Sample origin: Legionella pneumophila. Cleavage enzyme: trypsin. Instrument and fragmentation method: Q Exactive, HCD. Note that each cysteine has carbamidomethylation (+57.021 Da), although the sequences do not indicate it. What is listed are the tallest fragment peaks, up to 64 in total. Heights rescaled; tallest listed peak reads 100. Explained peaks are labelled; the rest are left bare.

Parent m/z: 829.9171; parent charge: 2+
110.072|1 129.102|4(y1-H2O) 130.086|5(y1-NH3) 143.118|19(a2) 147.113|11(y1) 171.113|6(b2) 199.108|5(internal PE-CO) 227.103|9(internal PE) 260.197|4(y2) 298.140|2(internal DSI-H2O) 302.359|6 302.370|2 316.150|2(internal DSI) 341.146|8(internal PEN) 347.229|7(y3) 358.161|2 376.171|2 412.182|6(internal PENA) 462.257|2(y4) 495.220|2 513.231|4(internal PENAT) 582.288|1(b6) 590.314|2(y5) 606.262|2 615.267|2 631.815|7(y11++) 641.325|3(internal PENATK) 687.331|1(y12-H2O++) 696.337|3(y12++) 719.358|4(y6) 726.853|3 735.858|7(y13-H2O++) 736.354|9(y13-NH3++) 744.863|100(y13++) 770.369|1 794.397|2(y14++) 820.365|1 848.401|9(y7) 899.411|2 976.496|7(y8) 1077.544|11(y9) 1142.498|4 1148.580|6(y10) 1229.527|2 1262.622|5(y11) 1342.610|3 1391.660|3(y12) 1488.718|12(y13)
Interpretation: AVPENATKEEQDSIK
Confidence in the match: near certain
Chemical formula: C69H115N19O28
Theoretical neutral mass: 1657.8159 Da
Mass error: +2.3 ppm
Matched intensity: 89%
Neutral mass: 1657.820 Da
Order not shown by the fragments: none